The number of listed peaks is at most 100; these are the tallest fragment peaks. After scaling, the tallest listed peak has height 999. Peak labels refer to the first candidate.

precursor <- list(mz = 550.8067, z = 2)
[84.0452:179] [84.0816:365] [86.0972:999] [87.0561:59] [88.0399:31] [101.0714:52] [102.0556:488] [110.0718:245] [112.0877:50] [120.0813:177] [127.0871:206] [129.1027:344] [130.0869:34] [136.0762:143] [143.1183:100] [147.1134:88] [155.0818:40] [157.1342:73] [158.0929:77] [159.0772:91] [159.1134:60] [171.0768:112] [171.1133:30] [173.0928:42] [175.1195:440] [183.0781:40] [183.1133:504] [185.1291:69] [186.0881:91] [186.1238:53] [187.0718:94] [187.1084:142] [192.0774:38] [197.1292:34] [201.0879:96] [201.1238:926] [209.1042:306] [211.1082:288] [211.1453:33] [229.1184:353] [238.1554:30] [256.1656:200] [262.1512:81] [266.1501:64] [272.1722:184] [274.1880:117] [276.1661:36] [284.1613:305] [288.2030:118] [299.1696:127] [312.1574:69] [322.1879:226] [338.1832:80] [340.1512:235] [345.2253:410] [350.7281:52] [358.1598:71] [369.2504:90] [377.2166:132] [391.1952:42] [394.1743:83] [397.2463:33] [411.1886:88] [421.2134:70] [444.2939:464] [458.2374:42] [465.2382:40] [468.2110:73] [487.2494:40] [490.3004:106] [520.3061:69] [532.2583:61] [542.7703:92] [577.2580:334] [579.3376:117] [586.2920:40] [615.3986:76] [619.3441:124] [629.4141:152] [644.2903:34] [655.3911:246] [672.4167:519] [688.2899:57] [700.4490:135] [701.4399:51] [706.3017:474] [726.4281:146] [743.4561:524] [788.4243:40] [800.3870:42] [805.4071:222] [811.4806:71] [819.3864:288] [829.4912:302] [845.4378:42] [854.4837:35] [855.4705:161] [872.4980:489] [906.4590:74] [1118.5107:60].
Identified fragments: 175.12 = y1, 274.19 = y2, 345.23 = y3, 444.29 = y4, 615.40 = y5, 672.42 = y6, 743.46 = y7, 872.50 = y8, 229.12 = b2, 358.16 = b3, 158.09 = y1-NH3, 655.39 = y6-NH3, 726.43 = y7-NH3, 854.48 = y8-H2O, 855.47 = y8-NH3, 211.11 = b2-H2O, 340.15 = b3-H2O, 411.19 = b4-H2O, 468.21 = b5-H2O, 102.06 = a1, 201.12 = a2, 84.05 = imm E-H2O, 112.09 = imm R-NH3
What it could be:
  EVEAGK(+43.01)VAVR | 0.90
PTMs: carbamylation on K6
Theoretical neutral mass: 1099.5986 Da
Error: +0.2 ppm
Intensity explained: 39%
Backbone bonds with an ion: 8 of 9
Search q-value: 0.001

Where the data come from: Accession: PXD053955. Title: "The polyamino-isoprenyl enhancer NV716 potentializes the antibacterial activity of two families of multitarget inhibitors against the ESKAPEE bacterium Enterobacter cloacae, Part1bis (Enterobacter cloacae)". The specimen is from Enterobacter cloacae. Sample details: strain: ATCC 23355; material: cell lysate; extract: streptavidin enrichment of click-labelled proteins. The peptides result from digestion with trypsin. MS/MS acquired on Q Exactive Plus. The peak lists were processed by MaxQuant, which moves fragments of known charge to their 1+ m/z.